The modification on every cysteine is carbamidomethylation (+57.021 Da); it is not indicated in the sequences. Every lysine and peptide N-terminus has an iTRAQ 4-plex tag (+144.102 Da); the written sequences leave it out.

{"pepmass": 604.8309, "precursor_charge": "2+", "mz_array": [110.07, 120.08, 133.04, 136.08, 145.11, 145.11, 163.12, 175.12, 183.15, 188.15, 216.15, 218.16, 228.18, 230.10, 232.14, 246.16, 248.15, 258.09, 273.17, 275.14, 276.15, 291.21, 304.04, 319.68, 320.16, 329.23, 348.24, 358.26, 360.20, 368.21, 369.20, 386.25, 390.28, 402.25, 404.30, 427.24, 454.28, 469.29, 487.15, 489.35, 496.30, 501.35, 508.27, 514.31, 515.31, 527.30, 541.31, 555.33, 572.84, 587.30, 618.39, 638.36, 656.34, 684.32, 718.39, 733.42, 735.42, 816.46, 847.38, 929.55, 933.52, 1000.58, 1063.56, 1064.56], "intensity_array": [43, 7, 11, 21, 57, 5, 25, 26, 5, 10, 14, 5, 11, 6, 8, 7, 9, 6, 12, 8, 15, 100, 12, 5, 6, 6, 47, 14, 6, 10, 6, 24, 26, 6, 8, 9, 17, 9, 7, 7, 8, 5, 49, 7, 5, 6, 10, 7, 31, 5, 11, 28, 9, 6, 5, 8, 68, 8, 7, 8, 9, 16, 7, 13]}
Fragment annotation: imm Y (136.08) | whole tag (145.11) | a1+ (248.15) | b1+ (276.15) | y1+ (291.21) | y4++ (319.68) | y5++ (368.21) | y2+ (454.28) | y3+ (541.31) | y4+ (638.36) | y5-NH3+ (718.39) | y5+ (735.42) | y7+ (933.52)
Peptide call: MPTPPSYK (firm)
PTMs: only the fixed ones
Chemical formula: C50[13C]6H89N11[15N]2O14S
Precursor mass error: -3.5 ppm
Intensity explained: 37%
Backbone bonds with an ion: 6 of 7
Organism: Mus musculus
Observed mass: 1207.647 Da
Residues the ladder does not order: P2-T3

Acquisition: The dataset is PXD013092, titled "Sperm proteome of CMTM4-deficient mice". The analysed material came from Mus musculus. Experimental condition: material: sperm; itraq mix: Cmtm4 knockout and wild type. The proteins underwent trypsin digestion. Instrument used: Q Exactive.